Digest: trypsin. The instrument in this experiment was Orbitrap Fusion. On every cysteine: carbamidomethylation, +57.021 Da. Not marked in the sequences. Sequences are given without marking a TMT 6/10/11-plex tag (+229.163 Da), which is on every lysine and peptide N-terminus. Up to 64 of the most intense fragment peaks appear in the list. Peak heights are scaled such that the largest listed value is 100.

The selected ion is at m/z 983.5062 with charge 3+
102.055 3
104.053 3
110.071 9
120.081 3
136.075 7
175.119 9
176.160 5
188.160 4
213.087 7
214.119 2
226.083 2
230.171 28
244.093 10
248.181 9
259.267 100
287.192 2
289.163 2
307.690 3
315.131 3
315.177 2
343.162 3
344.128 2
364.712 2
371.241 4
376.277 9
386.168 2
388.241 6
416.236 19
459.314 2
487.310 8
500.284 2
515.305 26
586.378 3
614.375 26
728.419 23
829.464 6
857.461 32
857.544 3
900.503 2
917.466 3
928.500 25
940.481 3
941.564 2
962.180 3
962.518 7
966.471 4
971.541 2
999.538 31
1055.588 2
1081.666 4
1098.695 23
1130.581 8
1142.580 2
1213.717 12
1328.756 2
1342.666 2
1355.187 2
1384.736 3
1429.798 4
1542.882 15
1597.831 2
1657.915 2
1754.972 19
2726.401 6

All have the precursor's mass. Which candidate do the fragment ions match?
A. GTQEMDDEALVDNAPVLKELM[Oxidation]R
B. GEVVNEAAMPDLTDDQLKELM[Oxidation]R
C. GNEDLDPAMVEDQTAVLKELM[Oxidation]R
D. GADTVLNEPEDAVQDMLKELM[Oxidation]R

B; GEVVNEAAMPDLTDDQLKELM[Oxidation]R. b and y ion matches: 3 for A, 11 for B, 2 for C and 3 for D.

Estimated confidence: 0.99
Peak identities:
Imm-E: 102.06
Imm-M: 104.05
y1+: 175.12
whole tag: 230.17
b1+: 287.19
internal NEA: 315.13
internal VNE: 343.16
internal MPD: 344.13
y3-CH4SO+: 371.24
internal NEAA: 386.17
a2+: 388.24
b2+: 416.24
a3+: 487.31
y4-CH4SO+: 500.28
b3+: 515.31
a4+: 586.38
b4+: 614.38
b5+: 728.42
a6+: 829.46
b6+: 857.46
y5-CH4SO+: 857.54
a7+: 900.50
b7+: 928.50
p-CH4SO+++: 962.18
p-CH4SO+++ isotope: 962.52
a8+: 971.54
b8+: 999.54
y7-CH4SO+: 1098.70
b9+: 1130.58
y8-CH4SO+: 1213.72
b11+: 1342.67
y10-CH4SO+: 1429.80
y11-CH4SO+: 1542.88
y12-CH4SO+: 1657.92